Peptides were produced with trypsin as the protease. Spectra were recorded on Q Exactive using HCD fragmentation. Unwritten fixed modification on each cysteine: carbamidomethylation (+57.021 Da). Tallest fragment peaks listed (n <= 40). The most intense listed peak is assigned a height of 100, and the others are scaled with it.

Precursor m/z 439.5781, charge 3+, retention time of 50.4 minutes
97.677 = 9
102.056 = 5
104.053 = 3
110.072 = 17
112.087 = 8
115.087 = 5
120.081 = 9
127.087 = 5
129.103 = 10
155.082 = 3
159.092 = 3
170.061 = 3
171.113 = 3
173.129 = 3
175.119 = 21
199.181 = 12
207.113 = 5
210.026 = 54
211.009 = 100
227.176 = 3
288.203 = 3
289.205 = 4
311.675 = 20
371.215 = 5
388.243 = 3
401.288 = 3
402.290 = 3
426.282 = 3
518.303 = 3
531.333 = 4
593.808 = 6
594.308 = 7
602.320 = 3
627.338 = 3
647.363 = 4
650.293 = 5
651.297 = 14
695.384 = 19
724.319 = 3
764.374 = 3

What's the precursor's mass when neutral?
The m/z less the proton mass (1.00728), all multiplied by 3, is 1315.712 Da.

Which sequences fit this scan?
LGVRPGN(+0.98)SFGRR - 98%

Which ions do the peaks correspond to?
Imm-R-NH3 = 112.09; Imm-F = 120.08; b(2) = 171.11; y(1) = 175.12; y(5)^2 = 311.68; y(3)-NH3 = 371.22; y(3) = 388.24; b(4) = 426.28; y(11)-NH3^2 = 593.81; y(11)-NH3^2 M+1 = 594.31; y(11)^2 = 602.32; b(7) = 695.38

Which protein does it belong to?
Uncharacterized protein (LtaPh_0801200, A0A640KAH6, Leishmania tarentolae), residues 250 to 261.

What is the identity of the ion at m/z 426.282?
The peak at m/z 426.282 is the ion b(4), which here means the first 4 residues (LGVR), charge 1+.